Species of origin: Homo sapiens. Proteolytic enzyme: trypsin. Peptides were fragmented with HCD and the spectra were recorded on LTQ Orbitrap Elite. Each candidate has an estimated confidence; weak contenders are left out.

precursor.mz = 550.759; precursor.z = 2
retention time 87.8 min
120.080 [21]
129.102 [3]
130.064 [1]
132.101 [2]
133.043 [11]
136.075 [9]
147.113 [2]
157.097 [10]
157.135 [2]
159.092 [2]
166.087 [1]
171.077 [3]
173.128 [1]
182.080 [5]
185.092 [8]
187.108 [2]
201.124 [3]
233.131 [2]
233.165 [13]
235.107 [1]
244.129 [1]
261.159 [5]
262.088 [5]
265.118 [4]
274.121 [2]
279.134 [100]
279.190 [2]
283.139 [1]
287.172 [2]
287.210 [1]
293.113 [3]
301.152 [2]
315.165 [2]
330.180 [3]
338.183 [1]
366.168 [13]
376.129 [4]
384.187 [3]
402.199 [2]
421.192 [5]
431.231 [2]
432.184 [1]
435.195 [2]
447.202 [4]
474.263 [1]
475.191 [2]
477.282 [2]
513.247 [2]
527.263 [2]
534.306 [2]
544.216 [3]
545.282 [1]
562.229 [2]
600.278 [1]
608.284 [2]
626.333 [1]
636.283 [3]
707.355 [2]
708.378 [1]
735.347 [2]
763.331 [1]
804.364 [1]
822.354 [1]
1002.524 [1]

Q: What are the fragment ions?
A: [(182.080, "y1 +Y"), (279.134, "y2 +P"), (366.168, "y3 +S"), (261.159, "b2 +FL"), (421.192, "b3 +C[+57.0215]"), (636.283, "b6 +TGG"), (735.347, "b7 +V"), (822.354, "y8-H2O"), (804.364, "b8-H2O"), (233.165, "a2"), (608.284, "a6"), (707.355, "a7"), (129.102, "internal GV-CO"), (157.097, "internal GV"), (185.092, "internal SP"), (187.108, "internal VS"), (244.129, "internal GVS"), (262.088, "internal C[+57.0215]T"), (274.121, "internal LC[+57.0215]"), (301.152, "internal GGVS"), (315.165, "internal TGGV"), (376.129, "internal C[+57.0215]TGG"), (120.080, "imm F"), (133.043, "imm C(cam)"), (136.075, "imm Y")]

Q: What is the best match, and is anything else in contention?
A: FLC[+57.0215]TGGVSPY (0.99)